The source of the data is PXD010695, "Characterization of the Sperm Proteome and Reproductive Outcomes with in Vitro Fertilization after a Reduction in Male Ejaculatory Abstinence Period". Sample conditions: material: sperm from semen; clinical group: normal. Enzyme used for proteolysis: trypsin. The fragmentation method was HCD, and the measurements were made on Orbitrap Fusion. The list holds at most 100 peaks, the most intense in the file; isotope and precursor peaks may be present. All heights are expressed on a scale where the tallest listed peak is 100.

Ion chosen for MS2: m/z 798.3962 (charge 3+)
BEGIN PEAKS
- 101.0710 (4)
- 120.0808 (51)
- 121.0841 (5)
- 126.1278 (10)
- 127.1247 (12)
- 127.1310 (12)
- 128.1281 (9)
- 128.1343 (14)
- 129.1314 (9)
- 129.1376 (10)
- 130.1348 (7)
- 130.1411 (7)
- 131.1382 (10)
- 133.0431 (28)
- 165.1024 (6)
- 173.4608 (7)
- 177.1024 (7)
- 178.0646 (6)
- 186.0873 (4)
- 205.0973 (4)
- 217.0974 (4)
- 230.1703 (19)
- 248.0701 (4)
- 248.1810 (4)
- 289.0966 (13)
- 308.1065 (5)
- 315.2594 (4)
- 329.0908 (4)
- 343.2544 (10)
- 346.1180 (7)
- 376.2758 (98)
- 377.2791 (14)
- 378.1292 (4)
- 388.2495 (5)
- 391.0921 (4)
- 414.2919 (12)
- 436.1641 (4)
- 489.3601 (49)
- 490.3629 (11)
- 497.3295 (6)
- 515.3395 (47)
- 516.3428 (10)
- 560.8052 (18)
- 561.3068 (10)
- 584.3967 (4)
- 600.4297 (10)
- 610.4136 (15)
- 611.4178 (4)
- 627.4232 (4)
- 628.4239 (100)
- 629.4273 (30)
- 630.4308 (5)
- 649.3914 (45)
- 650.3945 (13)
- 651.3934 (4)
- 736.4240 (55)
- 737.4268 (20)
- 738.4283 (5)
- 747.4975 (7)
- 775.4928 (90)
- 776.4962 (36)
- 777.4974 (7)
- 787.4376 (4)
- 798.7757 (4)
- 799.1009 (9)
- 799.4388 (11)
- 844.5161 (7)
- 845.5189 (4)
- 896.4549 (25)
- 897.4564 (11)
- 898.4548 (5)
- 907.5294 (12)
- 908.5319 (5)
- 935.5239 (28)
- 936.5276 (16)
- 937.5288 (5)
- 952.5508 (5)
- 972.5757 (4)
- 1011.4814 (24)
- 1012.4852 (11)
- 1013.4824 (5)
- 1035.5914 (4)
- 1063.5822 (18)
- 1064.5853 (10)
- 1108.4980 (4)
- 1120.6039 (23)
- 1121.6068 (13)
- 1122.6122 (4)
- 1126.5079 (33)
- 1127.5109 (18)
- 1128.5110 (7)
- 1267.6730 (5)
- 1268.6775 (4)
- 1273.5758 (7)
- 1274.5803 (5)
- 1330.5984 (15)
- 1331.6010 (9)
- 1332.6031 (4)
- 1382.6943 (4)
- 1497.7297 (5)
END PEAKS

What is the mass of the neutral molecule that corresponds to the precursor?
2392.167 Da, where the mass equals 3 times (m/z − 1.00728).

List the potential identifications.
* [+229.1629]-LATIFC[+57.0215]QGFDDC[+57.0215]SC[+57.0215]IK[+229.1629] 0.99

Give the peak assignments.
101.0710 immonium Q; 120.0808 immonium F; 121.0841 immonium F iso1; 126.1278 reporter; 127.1247 reporter; 127.1310 reporter; 128.1281 reporter; 128.1343 reporter; 129.1314 reporter; 129.1376 reporter; 130.1348 reporter; 130.1411 reporter; 131.1382 reporter; 133.0431 immonium C(cam); 177.1024 int(GF-CO); 186.0873 int(QG); 205.0973 int(GF); 230.1703 whole tag; 248.0701 int(C[+57.0215]S); 289.0966 int(C[+57.0215]Q); 308.1065 int(FC[+57.0215]); 315.2594 a1; 343.2544 b1; 346.1180 int(C[+57.0215]QG); 376.2758 y1; 377.2791 y1 iso1; 378.1292 int(FDD); 391.0921 int(DDC[+57.0215]); 414.2919 b2; 436.1641 int(FC[+57.0215]Q); 489.3601 y2; 490.3629 y2 iso1; 497.3295 b3-H2O; 515.3395 b3; 516.3428 b3 iso1; 600.4297 a4; 610.4136 b4-H2O; 611.4178 b4-H2O iso1; 628.4239 b4; 629.4273 b4 iso1; 630.4308 b4 iso2; 649.3914 y3; 650.3945 y3 iso1; 651.3934 y3 iso2; 736.4240 y4; 737.4268 y4 iso1; 738.4283 y4 iso2; 747.4975 a5; 775.4928 b5; 776.4962 b5 iso1; 777.4974 b5 iso2; 896.4549 y5; 897.4564 y5 iso1; 898.4548 y5 iso2; 907.5294 a6; 908.5319 a6 iso1; 935.5239 b6; 936.5276 b6 iso1; 937.5288 b6 iso2; 1011.4814 y6; 1012.4852 y6 iso1; 1013.4824 y6 iso2; 1035.5914 a7; 1063.5822 b7; 1064.5853 b7 iso1; 1108.4980 y7-H2O; 1120.6039 b8; 1121.6068 b8 iso1; 1122.6122 b8 iso2; 1126.5079 y7; 1127.5109 y7 iso1; 1128.5110 y7 iso2; 1267.6730 b9; 1268.6775 b9 iso1; 1273.5758 y8; 1274.5803 y8 iso1; 1330.5984 y9; 1331.6010 y9 iso1; 1332.6031 y9 iso2; 1382.6943 b10; 1497.7297 b11

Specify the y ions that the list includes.
y1, y2, y3, y4, y5, y6, y7, y8 and y9.

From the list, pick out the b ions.
b1, b2, b3, b4, b5, b6, b7, b8, b9, b10 and b11.

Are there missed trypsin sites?
Missed sites: 0.

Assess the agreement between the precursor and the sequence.
Theoretical m/z 798.3950; mass error +1.5 ppm.